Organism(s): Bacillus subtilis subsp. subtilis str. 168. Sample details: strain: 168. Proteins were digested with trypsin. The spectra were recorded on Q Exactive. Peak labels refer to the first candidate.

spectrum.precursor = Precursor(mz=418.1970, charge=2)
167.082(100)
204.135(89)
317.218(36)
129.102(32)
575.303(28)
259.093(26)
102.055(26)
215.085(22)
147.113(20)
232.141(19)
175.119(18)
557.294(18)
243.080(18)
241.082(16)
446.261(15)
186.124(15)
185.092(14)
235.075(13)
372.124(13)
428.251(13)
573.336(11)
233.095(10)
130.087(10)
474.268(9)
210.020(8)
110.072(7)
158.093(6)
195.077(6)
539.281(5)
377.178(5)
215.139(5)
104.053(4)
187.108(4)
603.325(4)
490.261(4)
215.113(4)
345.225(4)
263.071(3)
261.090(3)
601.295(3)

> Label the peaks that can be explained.
y1 (147.113), y2 (204.135), y3 (317.218), y4 (446.261), y5 (575.303), b2 (261.090), y1-18 (129.102), y1-17 (130.087), y2-18 (186.124), y2-17 (187.108), y4-18 (428.251), y5-18 (557.294), b2-18 (243.080), b3-18 (372.124), a1 (102.055), a2 (233.095), internal EE-18 (241.082), internal EE (259.093), imm(M) (104.053)

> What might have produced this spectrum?
1. EMEEIGK, 99%

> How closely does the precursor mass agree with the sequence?
Against the calculated m/z of 418.1969, the error is +0.2 ppm.

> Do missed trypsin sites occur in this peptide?
It has none.

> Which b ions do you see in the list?
b2.